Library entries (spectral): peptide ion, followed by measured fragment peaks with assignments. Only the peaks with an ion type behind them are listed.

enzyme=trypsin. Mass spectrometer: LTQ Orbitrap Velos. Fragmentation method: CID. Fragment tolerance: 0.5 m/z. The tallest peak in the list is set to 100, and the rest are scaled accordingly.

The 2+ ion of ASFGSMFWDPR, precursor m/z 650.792
272.1 [89] (y2)
288.1 [4] (b3-18)
363.1 [3] (b4)
387.2 [16] (y3)
432.2 [3] (b5-18)
563.2 [17] (b6-18)
571.9 [35] (y9^2+)
573.3 [28] (y4)
581.3 [10] (b6)
615.4 [5] (y10^2+)
641.9 [18] (p-18^2+)
710.3 [12] (b7-18)
711.5 [3] (b7-18 M+1)
720.4 [42] (y5)
721.4 [8] (y5 M+1)
728.3 [15] (b7)
729.5 [4] (b7 M+1)
851.4 [19] (y6)
852.5 [5] (y6 M+1)
896.4 [17] (b8-18)
914.4 [23] (b8)
915.4 [8] (b8 M+1)
938.5 [13] (y7)
995.5 [20] (y8)
996.5 [5] (y8 M+1)
1011.4 [19] (b9-18)
1029.4 [100] (b9)
1030.4 [35] (b9 M+1)
1142.6 [3] (y9)
Estimated confidence: 0.99

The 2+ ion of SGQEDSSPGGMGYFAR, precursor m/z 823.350
393.2 [6] (y3)
517.2 [5] (b5)
586.3 [4] (b6-18)
613.4 [17] (y5)
673.3 [9] (b7-18)
691.3 [19] (b7)
751.3 [6] (y14^2+)
801.5 [8] (y7)
858.5 [5] (y8)
955.5 [100] (y9)
956.5 [20] (y9 M+1)
1033.5 [8] (b11)
1042.5 [19] (y10)
1043.5 [6] (y10 M+1)
1129.6 [17] (y11)
1130.5 [4] (y11 M+1)
1244.6 [8] (y12)
1253.5 [5] (b13)
1373.7 [5] (y13)
1400.6 [4] (b14)
Estimated confidence: 0.99

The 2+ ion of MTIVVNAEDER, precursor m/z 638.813
215.0 [8] (b2-18)
233.0 [4] (b2)
304.1 [8] (y2)
328.2 [22] (b3-18)
346.1 [8] (b3)
417.2 [11] (a4 or y7^2+)
419.2 [8] (y3)
427.3 [4] (b4-18)
445.3 [22] (b4)
516.4 [6] (a5)
522.8 [22] (y9^2+)
526.3 [19] (b5-18)
544.4 [13] (b5)
548.3 [17] (y4)
573.4 [5] (y10^2+)
619.3 [21] (y5)
630.0 [37] (p-18^2+)
658.4 [4] (b6)
712.4 [8] (b7-17)
729.4 [5] (b7)
733.3 [87] (y6)
734.3 [15] (y6 M+1)
832.4 [100] (y7)
833.4 [14] (y7 M+1)
858.5 [5] (b8)
931.5 [54] (y8)
932.5 [12] (y8 M+1)
973.5 [9] (b9)
1044.6 [28] (y9)
1045.5 [8] (y9 M+1)
Estimated confidence: 0.99